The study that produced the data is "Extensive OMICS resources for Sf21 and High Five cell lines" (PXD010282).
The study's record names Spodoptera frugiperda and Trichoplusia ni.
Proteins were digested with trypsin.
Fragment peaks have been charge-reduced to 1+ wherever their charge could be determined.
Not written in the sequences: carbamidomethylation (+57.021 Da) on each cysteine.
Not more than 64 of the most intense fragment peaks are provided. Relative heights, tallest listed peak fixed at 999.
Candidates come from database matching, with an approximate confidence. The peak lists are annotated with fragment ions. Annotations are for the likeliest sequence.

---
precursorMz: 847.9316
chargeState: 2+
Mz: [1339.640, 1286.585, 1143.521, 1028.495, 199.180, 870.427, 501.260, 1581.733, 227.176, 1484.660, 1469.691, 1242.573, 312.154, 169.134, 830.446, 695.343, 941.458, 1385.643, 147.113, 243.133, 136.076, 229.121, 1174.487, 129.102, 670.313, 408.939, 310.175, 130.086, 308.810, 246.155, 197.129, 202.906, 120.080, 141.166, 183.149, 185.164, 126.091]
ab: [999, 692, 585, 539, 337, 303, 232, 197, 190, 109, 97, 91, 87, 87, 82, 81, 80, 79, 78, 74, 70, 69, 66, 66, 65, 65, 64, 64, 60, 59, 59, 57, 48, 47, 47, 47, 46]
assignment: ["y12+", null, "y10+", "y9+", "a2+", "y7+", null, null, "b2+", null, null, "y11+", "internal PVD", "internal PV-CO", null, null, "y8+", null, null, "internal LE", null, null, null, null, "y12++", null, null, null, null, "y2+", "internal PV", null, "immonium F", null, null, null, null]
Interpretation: LLEPVDSAGFFW[+15.9949]AAR
Certainty: leaning, 70%
Close rivals: other, doubtful, 30%
Measured neutral mass: 1693.849 Da